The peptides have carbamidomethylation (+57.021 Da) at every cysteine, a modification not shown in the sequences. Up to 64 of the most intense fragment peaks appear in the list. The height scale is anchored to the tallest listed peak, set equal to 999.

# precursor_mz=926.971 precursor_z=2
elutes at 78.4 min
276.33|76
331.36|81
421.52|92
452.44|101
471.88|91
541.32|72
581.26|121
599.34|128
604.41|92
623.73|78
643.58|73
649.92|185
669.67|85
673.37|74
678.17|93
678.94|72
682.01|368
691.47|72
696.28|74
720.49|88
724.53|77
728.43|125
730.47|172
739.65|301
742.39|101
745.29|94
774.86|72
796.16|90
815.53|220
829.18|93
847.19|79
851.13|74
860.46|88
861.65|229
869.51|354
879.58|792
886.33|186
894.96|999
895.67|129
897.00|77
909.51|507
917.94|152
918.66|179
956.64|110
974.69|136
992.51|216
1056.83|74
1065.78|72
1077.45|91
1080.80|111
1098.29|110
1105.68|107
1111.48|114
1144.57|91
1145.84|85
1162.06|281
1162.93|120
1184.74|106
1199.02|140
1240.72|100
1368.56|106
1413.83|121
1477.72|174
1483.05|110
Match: DFIDSLGLLHEQNM(+15.99)AK(+6.02)
How sure: very likely
Could also be: n/a
Formula: C74[13C]6H127N21O27S
Calculated mass: 1851.9132 Da
Matched intensity: 39%
Bond coverage: 12 of 15
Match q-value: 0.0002
Neutral mass: 1851.927 Da
Order not fixed by the main ion series: S5-L6, Q12-N13, M14-A15
Marked peaks: y6+ (742.39) | y7+ (879.58) | y8+ (992.51) | y9+ (1105.68) | y12++ (682.01) | y13+ (1477.72) | y13++ (739.65) | y14++ (796.16) | y15++ (869.51) | b6+ (691.47) | b8+ (861.65) | b9+ (974.69) | b11+ (1240.72) | b13+ (1483.05) | b15++ (851.13) | y6-H2O+ (724.53) | b6-H2O+ (673.37) | b7-H2O+ (730.47) | b9-H2O+ (956.64) | a7+ (720.49) | parent-H2O++ (917.94)

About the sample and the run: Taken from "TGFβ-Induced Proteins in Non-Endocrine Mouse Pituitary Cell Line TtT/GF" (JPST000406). The sample under study is from Mus musculus. Experimental condition: strain: TtT/GF; material: cultured cells; silac mix: vehicle (light) and TGFβ (heavy); fraction: fraction 3. Cleavage enzyme: trypsin. Spectrometer: LTQ Orbitrap. Fragment tolerance: 0.5 m/z.